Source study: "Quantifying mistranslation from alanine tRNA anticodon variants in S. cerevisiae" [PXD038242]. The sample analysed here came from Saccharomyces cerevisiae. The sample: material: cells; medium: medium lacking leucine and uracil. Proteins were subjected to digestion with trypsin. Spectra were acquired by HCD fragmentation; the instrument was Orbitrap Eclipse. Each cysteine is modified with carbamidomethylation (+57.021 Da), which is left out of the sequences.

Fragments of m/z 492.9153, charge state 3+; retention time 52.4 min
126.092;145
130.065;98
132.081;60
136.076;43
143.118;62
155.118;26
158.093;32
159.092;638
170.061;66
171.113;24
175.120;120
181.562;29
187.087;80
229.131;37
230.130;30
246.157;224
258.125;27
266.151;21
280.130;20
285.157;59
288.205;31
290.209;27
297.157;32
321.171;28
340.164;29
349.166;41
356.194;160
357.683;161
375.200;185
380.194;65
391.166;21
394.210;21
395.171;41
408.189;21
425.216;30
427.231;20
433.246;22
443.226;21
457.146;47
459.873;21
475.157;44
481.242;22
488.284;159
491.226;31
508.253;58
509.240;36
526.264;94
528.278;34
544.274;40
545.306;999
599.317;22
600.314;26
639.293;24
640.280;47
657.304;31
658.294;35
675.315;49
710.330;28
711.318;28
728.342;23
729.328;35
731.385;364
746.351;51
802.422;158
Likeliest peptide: ANK(+42.01)STMAWGLEAR
Estimated confidence: moderate
Other contenders: (+42.01)-ANKSTMAWGLEAR [very low]
The peaks do not settle the modification site.
Precursor neutral mass: 1475.724 Da
What each peak is, assuming the first:
- Imm-K(ac)-NH3, 126.092
- Imm-K(ac), 143.118
- a2, 158.093
- Imm-W, 159.092
- int GL, 171.113
- y1, 175.120
- y2-NH3, 229.131
- int AW-CO, 230.130
- y2, 246.157
- int AW, 258.125
- int NK(+42.01), 285.157
- b3, 356.194
- y6-NH3(2+), 357.683
- y3, 375.200
- int STMA, 391.166
- b4-H2O, 425.216
- b4, 443.226
- y4, 488.284
- b5-H2O, 526.264
- y5-NH3, 528.278
- b5, 544.274
- y5, 545.306
- b6-H2O, 657.304
- b6-NH3, 658.294
- b6, 675.315
- b7-H2O, 728.342
- b7-NH3, 729.328
- y6, 731.385
- b7, 746.351
- y7, 802.422